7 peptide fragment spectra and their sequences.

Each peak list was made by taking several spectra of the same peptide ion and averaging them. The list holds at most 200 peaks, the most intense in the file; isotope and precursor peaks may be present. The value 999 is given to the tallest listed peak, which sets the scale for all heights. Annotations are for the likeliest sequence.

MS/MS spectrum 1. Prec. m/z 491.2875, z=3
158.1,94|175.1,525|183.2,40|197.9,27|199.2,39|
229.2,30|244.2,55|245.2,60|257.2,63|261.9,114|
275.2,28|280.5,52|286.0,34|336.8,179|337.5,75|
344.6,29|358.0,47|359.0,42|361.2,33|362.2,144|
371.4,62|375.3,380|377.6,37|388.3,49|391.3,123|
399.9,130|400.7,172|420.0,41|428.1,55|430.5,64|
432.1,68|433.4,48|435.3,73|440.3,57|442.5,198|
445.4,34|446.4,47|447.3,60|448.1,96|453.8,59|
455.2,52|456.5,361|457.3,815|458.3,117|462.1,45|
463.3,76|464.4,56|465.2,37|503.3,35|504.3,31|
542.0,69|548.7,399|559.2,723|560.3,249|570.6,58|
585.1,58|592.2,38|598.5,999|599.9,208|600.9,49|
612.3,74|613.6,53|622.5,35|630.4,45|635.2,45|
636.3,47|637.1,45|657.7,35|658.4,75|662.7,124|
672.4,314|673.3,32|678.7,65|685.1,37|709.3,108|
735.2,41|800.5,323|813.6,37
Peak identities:
ion	m/z
y1	175.1
y2	261.9
y3	375.3
y1-NH3	158.1
y6 2+ or b6 2+	336.8
y7 2+ or b7 2+	400.7
y8 2+ or b8 2+	457.3
y5 or b5	559.2
y6 or b6	672.4
y7 or b7	800.5
Plausible peptides:
1) LTENTLQLAIISR, 0.99
Formula: C64H114N18O21 | Explained intensity: 38% | Bond coverage: 3 of 12 | Protein: Chaperone protein FimC (fimC, P31697) | Protein's organism: Escherichia coli | Order not fixed by the main ion series: L1-I10

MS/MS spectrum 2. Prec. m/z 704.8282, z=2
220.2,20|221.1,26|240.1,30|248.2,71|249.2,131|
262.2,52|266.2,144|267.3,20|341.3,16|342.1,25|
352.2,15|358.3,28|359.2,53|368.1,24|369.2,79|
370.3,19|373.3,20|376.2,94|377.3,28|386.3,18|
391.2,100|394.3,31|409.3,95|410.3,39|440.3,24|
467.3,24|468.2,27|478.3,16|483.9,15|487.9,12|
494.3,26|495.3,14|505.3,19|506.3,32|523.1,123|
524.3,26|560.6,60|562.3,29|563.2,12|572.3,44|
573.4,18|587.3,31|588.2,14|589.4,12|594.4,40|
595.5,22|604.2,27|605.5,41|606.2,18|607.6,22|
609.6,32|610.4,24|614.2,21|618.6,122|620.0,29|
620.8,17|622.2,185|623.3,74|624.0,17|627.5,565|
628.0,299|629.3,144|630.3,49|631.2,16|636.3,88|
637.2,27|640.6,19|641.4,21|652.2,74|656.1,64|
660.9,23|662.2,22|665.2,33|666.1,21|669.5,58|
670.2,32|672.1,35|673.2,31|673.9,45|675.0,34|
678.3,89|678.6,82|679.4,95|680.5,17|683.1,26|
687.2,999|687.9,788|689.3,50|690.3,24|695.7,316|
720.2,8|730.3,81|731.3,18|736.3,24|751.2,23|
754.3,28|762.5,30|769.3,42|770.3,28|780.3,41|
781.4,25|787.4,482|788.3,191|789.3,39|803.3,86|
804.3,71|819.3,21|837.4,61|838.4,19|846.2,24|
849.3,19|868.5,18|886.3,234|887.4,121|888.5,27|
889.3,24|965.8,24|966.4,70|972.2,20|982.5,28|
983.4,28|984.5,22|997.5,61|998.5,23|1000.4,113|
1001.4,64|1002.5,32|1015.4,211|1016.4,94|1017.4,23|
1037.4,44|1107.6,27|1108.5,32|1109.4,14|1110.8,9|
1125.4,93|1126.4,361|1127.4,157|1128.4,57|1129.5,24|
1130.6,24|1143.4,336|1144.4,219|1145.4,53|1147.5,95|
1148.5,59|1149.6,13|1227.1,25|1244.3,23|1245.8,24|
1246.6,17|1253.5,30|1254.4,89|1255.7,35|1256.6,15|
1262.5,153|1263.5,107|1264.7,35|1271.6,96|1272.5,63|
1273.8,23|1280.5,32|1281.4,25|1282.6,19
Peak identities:
ion	m/z
y2	262.2
y3	409.3
y5	629.3
y6	730.3
y7	787.4
y8	886.3
y9	1015.4
y10	1143.4
y11	1271.6
y11 2+	636.3
b2	266.2
b4	523.1
b5	622.2
b6	679.4
b7	780.3
b8	837.4
b9	1000.4
b10	1147.5
b11	1262.5
y3-H2O	391.2
y7-H2O	769.3
y9-H2O	997.5
y10-H2O	1125.4
y10-NH3	1126.4
y11-H2O	1253.5
y11-H2O 2+	627.5
b2-NH3	249.2
b3-H2O	376.2
b4-NH3	506.3
b5-H2O	604.2
b6-NH3	662.2
b8-H2O	819.3
b9-NH3	983.4
p-H2O 2+	695.7
b5 isotope	623.3
y5 isotope	630.3
b6 isotope	680.5
y6 isotope	731.3
b7 isotope	781.4
y7 isotope	788.3
b8 isotope	838.4
y8 isotope	887.4
b9-NH3 isotope	984.5
b9 isotope	1001.4
y9 isotope	1016.4
y10-NH3 isotope	1127.4
y10 isotope	1144.4
b10 isotope	1148.5
b11 isotope	1263.5
y11 isotope	1272.5
Plausible peptides:
1) HQQEVGTGYFDK, 0.99
Formula: C62H89N17O21 | Explained intensity: 52% | Bond coverage: 11 of 11 | Protein: Isocitrate lyase (aceA, P0A9G6) | Protein's organism: Escherichia coli | Order not fixed by the main ion series: none

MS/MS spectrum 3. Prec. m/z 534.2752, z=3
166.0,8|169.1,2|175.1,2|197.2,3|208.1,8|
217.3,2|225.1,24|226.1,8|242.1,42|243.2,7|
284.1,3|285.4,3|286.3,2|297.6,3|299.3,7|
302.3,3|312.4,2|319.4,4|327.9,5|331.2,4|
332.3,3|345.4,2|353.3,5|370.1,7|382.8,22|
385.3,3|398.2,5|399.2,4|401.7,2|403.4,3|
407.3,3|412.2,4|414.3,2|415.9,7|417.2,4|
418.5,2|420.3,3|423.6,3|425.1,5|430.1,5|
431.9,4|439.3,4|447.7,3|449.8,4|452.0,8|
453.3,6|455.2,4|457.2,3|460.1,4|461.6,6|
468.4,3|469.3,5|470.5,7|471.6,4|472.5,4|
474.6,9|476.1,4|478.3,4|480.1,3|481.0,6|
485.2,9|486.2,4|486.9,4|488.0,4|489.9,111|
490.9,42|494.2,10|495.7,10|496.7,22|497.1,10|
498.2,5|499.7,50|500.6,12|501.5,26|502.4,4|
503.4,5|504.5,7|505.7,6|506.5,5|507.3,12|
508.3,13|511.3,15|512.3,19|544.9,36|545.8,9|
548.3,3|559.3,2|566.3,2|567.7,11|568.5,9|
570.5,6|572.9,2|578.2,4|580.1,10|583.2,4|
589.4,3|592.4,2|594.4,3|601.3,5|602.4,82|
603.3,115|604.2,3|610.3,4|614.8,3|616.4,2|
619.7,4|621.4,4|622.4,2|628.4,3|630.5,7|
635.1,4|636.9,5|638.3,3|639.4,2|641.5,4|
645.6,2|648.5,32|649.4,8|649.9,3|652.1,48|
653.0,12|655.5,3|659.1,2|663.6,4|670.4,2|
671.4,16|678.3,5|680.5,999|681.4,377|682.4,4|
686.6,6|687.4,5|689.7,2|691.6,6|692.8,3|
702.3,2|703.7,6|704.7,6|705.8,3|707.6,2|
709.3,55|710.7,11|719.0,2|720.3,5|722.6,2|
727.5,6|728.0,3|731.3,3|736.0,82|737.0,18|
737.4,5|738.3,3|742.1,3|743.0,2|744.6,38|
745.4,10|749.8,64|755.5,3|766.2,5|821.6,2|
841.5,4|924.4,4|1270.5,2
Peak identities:
ion	m/z
y8 2+	501.5
y9 2+	544.9
y10 2+	602.4
y11 2+	652.1
y12 2+	680.5
y13 2+	744.6
y13 3+	496.7
b2	242.1
b2-NH3	225.1
Plausible peptides:
1) LQGVDSVM[Oxidation]TPPERR, 0.90
Formula: C66H113N21O23S | Explained intensity: 44% | Bond coverage: 6 of 13 | Protein: Probable acrylyl-CoA reductase AcuI (acuI, P26646) | Protein's organism: Escherichia coli | Order not fixed by the main ion series: V7-R14

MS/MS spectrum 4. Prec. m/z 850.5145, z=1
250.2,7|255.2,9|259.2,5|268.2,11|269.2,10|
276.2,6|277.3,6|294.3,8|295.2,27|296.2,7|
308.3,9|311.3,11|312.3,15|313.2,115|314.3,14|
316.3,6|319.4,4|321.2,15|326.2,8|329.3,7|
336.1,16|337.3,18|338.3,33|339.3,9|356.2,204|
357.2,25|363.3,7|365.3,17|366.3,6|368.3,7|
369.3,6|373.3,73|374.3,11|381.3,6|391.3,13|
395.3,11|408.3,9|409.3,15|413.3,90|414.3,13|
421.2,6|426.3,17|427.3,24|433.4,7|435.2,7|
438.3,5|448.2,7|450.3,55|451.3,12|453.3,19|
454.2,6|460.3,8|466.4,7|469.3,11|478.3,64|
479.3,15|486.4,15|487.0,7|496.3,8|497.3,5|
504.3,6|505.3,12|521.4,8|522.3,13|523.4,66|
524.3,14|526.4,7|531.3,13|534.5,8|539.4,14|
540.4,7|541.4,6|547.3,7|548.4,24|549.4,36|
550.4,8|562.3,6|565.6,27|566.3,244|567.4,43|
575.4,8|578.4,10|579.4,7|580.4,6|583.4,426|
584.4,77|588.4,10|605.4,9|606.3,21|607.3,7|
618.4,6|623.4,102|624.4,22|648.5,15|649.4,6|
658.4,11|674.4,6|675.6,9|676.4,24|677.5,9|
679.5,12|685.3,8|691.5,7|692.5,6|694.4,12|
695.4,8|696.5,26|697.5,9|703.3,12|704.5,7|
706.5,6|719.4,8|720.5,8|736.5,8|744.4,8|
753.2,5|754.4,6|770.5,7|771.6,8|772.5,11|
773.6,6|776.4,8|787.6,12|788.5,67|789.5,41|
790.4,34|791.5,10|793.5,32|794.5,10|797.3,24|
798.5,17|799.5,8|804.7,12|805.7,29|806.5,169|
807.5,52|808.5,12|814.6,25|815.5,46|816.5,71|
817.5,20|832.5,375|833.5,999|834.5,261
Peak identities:
ion	m/z
y5	583.4
y3-NH3	356.2
y5-NH3	566.3
p-H2O	832.5
p-NH3	833.5
y3-NH3 isotope	357.2
y5-NH3 isotope	567.4
y5 isotope	584.4
Plausible peptides:
1) GPIPLPTR, 0.99
Formula: C39H67N11O10 | Explained intensity: 47% | Bond coverage: 1 of 7 | Protein: Small ribosomal subunit protein uS10 (rpsJ, P0A7R5) | Protein's organism: Escherichia coli | Order not fixed by the main ion series: G1-I3, P4-R8

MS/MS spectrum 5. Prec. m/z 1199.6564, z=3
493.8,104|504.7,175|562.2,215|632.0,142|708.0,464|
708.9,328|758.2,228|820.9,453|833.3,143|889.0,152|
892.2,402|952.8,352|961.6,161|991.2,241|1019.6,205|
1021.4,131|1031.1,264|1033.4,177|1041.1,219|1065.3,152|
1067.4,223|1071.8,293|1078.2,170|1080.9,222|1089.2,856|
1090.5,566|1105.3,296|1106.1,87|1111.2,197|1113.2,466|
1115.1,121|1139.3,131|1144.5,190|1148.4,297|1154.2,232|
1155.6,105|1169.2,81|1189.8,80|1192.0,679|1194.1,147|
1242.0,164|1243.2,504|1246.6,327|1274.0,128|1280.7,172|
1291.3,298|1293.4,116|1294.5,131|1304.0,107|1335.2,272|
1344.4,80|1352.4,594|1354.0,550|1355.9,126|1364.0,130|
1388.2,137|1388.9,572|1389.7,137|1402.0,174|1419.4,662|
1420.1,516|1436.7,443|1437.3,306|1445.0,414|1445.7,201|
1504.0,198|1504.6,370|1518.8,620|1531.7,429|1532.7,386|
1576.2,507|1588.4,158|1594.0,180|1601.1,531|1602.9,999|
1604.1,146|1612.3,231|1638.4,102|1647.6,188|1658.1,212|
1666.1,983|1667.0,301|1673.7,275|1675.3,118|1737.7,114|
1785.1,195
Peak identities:
ion	m/z
y7	708.0
y9	892.2
y10	991.2
y11	1105.3
y13	1291.3
y14	1419.4
y20 2+	1031.1
y27 2+	1364.0
y28 2+	1420.1
y30 2+	1504.6
y33 2+	1666.1
y33 3+	1111.2
b7	758.2
b10	1113.2
b16 2+	833.3
b20 2+	1033.4
b21 2+	1089.2
b24 2+	1246.6
b25 2+	1304.0
b27 2+	1388.9
b28 2+	1445.0
b29 2+	1518.8
b30 2+	1576.2
b16-H2O	1647.6
b18-H2O 2+	952.8
b22-H2O 2+	1144.5
b25-H2O 2+	1294.5
y24 2+ or b23-H2O 2+	1194.1
Plausible peptides:
1) HQKPVPALNQPGGIVEKEAAIQVSNVAIFNAATGK, 0.99
Formula: C160H262N46O48 | Explained intensity: 42% | Bond coverage: 17 of 34 | Protein: Large ribosomal subunit protein uL24 (rplX, P60624) | Protein's organism: Escherichia coli | Order not fixed by the main ion series: H1-Q2, K3-V5, P6-A7, N9-Q10, P11-V15, K17-A20, V23-S24, A31-K35

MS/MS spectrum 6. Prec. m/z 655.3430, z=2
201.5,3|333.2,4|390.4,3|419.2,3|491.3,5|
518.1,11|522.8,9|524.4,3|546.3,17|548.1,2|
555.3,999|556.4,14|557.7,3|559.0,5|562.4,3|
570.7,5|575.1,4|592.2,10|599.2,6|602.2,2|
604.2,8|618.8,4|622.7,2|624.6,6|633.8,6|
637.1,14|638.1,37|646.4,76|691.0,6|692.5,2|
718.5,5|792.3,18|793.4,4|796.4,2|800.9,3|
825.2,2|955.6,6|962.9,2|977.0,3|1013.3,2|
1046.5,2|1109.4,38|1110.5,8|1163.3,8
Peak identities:
ion	m/z
y10	1109.4
y10 2+	555.3
p-H2O 2+	646.4
y10 isotope	1110.5
Plausible peptides:
1) LSPGYTVTTGWK, 0.90
Formula: C61H92N14O18 | Explained intensity: 82% | Bond coverage: 1 of 11 | Protein: Maltose/maltodextrin transport system permease protein MalF (malF, P02916) | Protein's organism: Escherichia coli | Order not fixed by the main ion series: L1-S2, P3-K12

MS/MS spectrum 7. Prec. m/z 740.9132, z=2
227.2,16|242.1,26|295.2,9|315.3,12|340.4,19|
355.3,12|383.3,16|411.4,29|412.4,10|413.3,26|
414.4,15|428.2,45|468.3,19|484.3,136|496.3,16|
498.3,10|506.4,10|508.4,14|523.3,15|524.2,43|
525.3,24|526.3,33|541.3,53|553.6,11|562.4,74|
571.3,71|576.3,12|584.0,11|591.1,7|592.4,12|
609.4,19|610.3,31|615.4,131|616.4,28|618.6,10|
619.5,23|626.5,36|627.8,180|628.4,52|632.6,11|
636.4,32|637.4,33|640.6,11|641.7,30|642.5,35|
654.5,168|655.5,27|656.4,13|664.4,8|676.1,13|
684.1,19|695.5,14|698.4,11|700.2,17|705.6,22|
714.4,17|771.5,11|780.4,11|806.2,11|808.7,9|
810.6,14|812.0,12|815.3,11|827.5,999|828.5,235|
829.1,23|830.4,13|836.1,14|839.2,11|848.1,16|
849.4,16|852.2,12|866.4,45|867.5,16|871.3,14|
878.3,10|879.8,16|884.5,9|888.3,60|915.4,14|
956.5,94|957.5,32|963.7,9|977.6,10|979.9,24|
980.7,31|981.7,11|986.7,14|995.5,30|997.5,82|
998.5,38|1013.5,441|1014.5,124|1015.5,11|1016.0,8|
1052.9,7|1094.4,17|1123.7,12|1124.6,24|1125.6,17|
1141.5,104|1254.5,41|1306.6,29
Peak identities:
ion	m/z
y4	484.3
y5	615.4
y7	827.5
y8	956.5
y9	1013.5
y10	1141.5
y10 2+	571.3
y11	1254.5
y11 2+	627.8
b5	525.3
b6	654.5
b8	866.4
b9	997.5
b12	1306.6
y9-H2O	995.5
y10-NH3	1124.6
b6-H2O	636.4
b6-NH3	637.4
y5 isotope	616.4
b6 isotope	655.5
y7 isotope	828.5
b8 isotope	867.5
y8 isotope	957.5
b9 isotope	998.5
y9 isotope	1014.5
y10-NH3 isotope	1125.6
Plausible peptides:
1) LIIQGEPDMPIVR, 0.99
Formula: C66H113N17O19S | Explained intensity: 69% | Bond coverage: 8 of 12 | Protein: Cardiolipin synthase B (clsB, P0AA84) | Protein's organism: Escherichia coli | Order not fixed by the main ion series: P7-D8, P10-V12

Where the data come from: The specimen is from Escherichia coli. Precursors were fragmented using CID. Fragment tolerance: 0.5 m/z.